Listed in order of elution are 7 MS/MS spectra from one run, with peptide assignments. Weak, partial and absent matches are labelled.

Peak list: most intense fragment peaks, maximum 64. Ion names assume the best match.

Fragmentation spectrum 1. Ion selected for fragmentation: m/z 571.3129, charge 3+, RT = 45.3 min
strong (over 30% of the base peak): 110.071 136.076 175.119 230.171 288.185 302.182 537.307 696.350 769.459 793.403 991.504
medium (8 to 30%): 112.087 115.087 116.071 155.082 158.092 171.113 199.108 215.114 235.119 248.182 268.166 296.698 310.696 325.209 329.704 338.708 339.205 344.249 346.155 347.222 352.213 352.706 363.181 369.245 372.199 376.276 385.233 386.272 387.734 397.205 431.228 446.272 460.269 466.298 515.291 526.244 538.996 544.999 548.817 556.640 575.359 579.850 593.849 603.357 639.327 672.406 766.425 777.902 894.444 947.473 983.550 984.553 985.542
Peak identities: 175.119 is y1 +R, 363.181 is y3 +MG, 526.244 is y4 +Y, 639.327 is y5 +I, 696.350 is y6 +G, 793.403 is y7 +P, 397.205 is y7²⁺, 894.444 is y8 +T, 991.504 is y9 +P, 386.272 is b1 +(+229.16)-R, 310.696 is b3²⁺ +PH, 460.269 is b6²⁺ +TPT, 537.307 is b8²⁺ +PG, 593.849 is b9²⁺ +I, 158.092 is y1-NH3, 215.114 is y2-NH3, 346.155 is y3-NH3, 466.298 is b2-NH3, 603.357 is b3-NH3, 302.182 is b3-NH3²⁺, 352.213 is b4-H2O²⁺, 352.706 is b4-NH3²⁺, 155.082 is internal PG, 171.113 is internal GI, 199.108 is internal TP, 235.119 is internal PH, 268.166 is internal PGI, 431.228 is internal PGIY, 110.071 is Imm-H, 112.087 is Imm-R-NH3, 136.076 is Imm-Y, 230.171 is tag ion
First choice: (+229.16)-RPHTPTPGIYMGR
Estimated probability: 99%

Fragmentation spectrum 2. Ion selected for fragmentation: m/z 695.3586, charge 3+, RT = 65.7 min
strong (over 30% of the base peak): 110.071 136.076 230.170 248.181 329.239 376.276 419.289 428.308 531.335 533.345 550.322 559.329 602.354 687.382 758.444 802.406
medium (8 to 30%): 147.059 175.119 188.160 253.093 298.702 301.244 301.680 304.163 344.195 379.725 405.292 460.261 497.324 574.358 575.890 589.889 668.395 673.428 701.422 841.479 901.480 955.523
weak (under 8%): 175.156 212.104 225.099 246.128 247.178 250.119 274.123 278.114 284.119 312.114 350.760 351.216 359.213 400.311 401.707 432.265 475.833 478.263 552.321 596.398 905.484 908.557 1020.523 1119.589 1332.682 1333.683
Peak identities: 376.276 is y1 +K[+229.1629], 550.322 is y2 +C[+71.0371], 687.382 is y3 +H, 344.195 is y3²⁺, 802.406 is y4 +D, 401.707 is y4²⁺, 901.480 is y5 +V, 329.239 is b1 +[+229.1629]-V, 428.308 is b2 +V, 602.354 is b3 +C[+71.0371], 701.422 is b4 +V, 758.444 is b5 +G, 905.484 is b6 +M[+15.9949], 841.479 is b6-CH4SO, 955.523 is b7-CH4SO, 1332.682 is b10-CH4SO, 301.244 is a1, 400.311 is a2, 574.358 is a3, 673.428 is a4, 225.099 is internal DH-CO, 246.128 is internal VC[+71.0371]-CO, 250.119 is internal NY-CO, 253.093 is internal DH, 274.123 is internal VC[+71.0371], 278.114 is internal NY, 284.119 is internal HC[+71.0371]-CO, 312.114 is internal HC[+71.0371], 110.071 is Imm-H, 136.076 is Imm-Y, 230.170 is tag ion, 1333.683 is b10-CH4SO 13C
First choice: [+229.1629]-VVC[+71.0371]VGM[+15.9949]NYVDHC[+71.0371]K[+229.1629] picked at isotope +1
Estimated probability: 90%

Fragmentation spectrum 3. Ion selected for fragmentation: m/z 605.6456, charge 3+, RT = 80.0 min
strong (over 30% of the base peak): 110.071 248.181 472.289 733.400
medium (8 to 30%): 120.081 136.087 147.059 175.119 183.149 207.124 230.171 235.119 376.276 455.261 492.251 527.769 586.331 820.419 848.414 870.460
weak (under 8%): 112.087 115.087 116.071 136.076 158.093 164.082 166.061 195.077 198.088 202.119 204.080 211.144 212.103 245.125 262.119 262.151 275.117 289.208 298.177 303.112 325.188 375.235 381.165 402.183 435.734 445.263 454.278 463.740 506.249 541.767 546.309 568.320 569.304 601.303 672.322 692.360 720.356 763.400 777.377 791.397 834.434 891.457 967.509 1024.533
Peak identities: 175.119 is y1 +R, 262.151 is y2 +S, 375.235 is y3 +L, 472.289 is y4 +P, 586.331 is y5 +N, 733.400 is y6 +F, 870.460 is y7 +H, 435.734 is y7²⁺, 967.509 is y8 +P, 1024.533 is y9 +G, 720.356 is b5, 791.397 is b6 +A, 848.414 is b7 +G, 541.767 is b9²⁺ +PH, 672.322 is b11²⁺ +FN, 158.093 is y1-NH3, 245.125 is y2-NH3, 454.278 is y4-H2O, 455.261 is y4-NH3, 568.320 is y5-H2O, 569.304 is y5-NH3, 692.360 is a5, 763.400 is a6, 820.419 is a7, 183.149 is internal PL-CO, 207.124 is internal PH-CO, 211.144 is internal PL, 212.103 is internal NP, 235.119 is internal PH, 262.119 is internal FN, 298.177 is internal PLS, 325.188 is internal NPL, 110.071 is Imm-H, 112.087 is Imm-R-NH3, 120.081 is Imm-F, 230.171 is tag ion
First choice: [+229.1629]-AGC[+71.0371]TSAGPHFNPLSR
Estimated probability: 90%

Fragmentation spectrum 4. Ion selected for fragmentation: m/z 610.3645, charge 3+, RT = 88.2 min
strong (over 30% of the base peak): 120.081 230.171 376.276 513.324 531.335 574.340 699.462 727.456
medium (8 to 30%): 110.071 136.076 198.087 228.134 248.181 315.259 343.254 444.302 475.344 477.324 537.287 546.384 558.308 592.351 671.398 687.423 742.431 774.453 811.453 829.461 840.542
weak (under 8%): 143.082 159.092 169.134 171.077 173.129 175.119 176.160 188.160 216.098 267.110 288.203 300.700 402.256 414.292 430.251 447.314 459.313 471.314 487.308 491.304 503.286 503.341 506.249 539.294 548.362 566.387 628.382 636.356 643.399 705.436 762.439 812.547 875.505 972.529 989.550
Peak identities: 376.276 is y1 +K(+229.16), 477.324 is y2 +T, 592.351 is y3 +D, 705.436 is y4 +L, 774.453 is y5 +S(-18.01), 875.505 is y6 +T, 989.550 is y7 +N, 343.254 is b1 +(+229.16)-L, 444.302 is b2 +T, 531.335 is b3 +S, 628.382 is b4 +P, 727.456 is b5 +V, 840.542 is b6 +I, 459.313 is y2-H2O, 574.340 is y3-H2O, 687.423 is y4-H2O, 972.529 is y7-NH3, 513.324 is b3-H2O, 315.259 is a1, 503.341 is a3, 699.462 is a5, 812.547 is a6, 143.082 is internal TS(-18.01)-CO, 171.077 is internal TS(-18.01), 198.087 is internal NT-H2O, 216.098 is internal NT, 228.134 is internal IN, 230.171 is tag ion
First choice: (+229.16)-LTSPVINTS(-18.01)LDTK(+229.16)
Estimated probability: 55%
Other contenders: (+229.16)-LTSPVINTSLD(-18.01)TK(+229.16) (prob. 30%); another sequence or form (prob. 15%)

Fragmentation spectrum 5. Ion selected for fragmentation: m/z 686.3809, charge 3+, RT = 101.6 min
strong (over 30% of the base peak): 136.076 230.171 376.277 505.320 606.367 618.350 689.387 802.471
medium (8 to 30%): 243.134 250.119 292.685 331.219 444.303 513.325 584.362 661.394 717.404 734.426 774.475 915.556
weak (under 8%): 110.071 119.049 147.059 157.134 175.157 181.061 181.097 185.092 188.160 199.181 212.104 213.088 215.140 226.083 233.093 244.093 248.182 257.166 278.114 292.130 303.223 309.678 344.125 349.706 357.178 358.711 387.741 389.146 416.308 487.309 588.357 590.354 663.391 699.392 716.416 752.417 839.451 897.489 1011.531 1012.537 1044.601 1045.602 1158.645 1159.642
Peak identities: 376.277 is y1 +K[+229.1629], 505.320 is y2 +E, 606.367 is y3 +T, 734.426 is y4 +Q, 897.489 is y5 +Y, 1011.531 is y6 +N, 331.219 is b1 +[+229.1629]-T, 444.303 is b2 +I, 618.350 is b3 +C[+71.0371], 689.387 is b4 +A, 802.471 is b5 +I, 915.556 is b6 +L, 1044.601 is b7 +E, 1158.645 is b8 +N, 487.309 is y2-H2O, 588.357 is y3-H2O, 716.416 is y4-H2O, 717.404 is y4-NH3, 358.711 is y4-H2O²⁺, 303.223 is a1, 416.308 is a2, 590.354 is a3, 661.394 is a4, 774.475 is a5, 215.140 is internal LE-CO, 226.083 is internal EN-H2O, 243.134 is internal LE, 244.093 is internal EN, 250.119 is internal NY-CO, 278.114 is internal NY, 292.130 is internal YQ, 357.178 is internal LEN, 136.076 is Imm-Y, 230.171 is tag ion, 1012.537 is y6 13C, 1045.602 is b7 13C, 1159.642 is b8 13C
First choice: [+229.1629]-TIC[+71.0371]AILENYQTEK[+229.1629] picked at isotope +2
Estimated probability: 90%

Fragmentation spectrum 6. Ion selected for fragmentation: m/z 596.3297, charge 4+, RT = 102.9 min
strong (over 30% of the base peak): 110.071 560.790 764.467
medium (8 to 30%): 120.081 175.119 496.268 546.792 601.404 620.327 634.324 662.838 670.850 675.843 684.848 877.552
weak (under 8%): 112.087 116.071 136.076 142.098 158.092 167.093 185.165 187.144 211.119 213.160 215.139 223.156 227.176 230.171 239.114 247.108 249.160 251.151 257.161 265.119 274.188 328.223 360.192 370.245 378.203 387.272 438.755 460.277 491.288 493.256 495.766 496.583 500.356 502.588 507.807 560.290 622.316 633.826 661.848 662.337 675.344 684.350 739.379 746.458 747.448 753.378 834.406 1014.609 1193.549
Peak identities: 175.119 is y1 +R, 274.188 is y2 +V, 387.272 is y3 +I, 500.356 is y4 +L, 601.404 is y5 +T, 764.467 is y6 +Y, 877.552 is y7 +L, 1014.609 is y8 +H, 507.807 is y8²⁺, 438.755 is b3²⁺ +[+229.1629]-C[+71.0371]K[+229.1629]D, 496.268 is b4²⁺ +D, 560.790 is b5²⁺ +E, 634.324 is b6²⁺ +F, 684.848 is b7²⁺ +T, 753.378 is b8²⁺ +H, 502.588 is b8³⁺, 158.092 is y1-NH3, 257.161 is y2-NH3, 370.245 is y3-NH3, 746.458 is y6-H2O, 747.448 is y6-NH3, 675.843 is b7-H2O²⁺, 185.165 is internal IV-CO, 187.144 is internal TL-CO, 211.119 is internal TH-CO, 213.160 is internal IV, 215.139 is internal TL, 223.156 is internal HL-CO, 227.176 is internal LI, 239.114 is internal TH, 247.108 is internal YT-H2O, 251.151 is internal HL, 265.119 is internal YT, 328.223 is internal TLI, 360.192 is internal LYT-H2O, 378.203 is internal LYT, 491.288 is internal LYTL, 110.071 is Imm-H, 112.087 is Imm-R-NH3, 120.081 is Imm-F, 136.076 is Imm-Y, 230.171 is tag ion
First choice: [+229.1629]-C[+71.0371]K[+229.1629]DDEFTHLYTLIVR
Estimated probability: 90%

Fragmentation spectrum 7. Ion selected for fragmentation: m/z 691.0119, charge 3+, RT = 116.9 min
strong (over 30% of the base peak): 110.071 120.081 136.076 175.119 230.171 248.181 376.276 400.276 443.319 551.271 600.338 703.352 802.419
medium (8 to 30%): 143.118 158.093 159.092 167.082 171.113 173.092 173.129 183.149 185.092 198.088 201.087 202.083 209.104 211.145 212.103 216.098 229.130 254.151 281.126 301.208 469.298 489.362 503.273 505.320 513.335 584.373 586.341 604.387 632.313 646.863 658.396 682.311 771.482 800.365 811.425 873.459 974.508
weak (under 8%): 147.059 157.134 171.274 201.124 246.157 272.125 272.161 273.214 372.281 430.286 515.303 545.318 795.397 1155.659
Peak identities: 175.119 is y1 +R, 246.157 is y2 +A, 503.273 is y4 +AW, 632.313 is y5 +E, 703.352 is y6 +A, 802.419 is y7 +V, 873.459 is y8 +A, 974.508 is y9 +T, 301.208 is b1 +[+229.1629]-A, 400.276 is b2 +V, 551.271 is b3 +C[+47.9847], 682.311 is b4 +M, 795.397 is b5 +L, 158.093 is y1-NH3, 229.130 is y2-NH3, 273.214 is a1, 372.281 is a2, 254.151 is internal TAV-H2O, 272.125 is internal AEA, 272.161 is internal TAV, 159.092 is Imm-W, 230.171 is tag ion
First choice: [+229.1629]-AVC[+47.9847]MLSNTTAVAEAWAR
Estimated probability: 40%
Other contenders: another sequence or form (prob. 60%)

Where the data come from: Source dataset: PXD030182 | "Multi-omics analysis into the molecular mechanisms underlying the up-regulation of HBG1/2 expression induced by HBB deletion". The sample is from Homo sapiens. Conditions of this sample: strain: HUDEP2; material: cells; mixed conditions: wild type and HBB knockout. The proteins had been digested by trypsin. Precursors were fragmented using HCD; instrument: LTQ Orbitrap.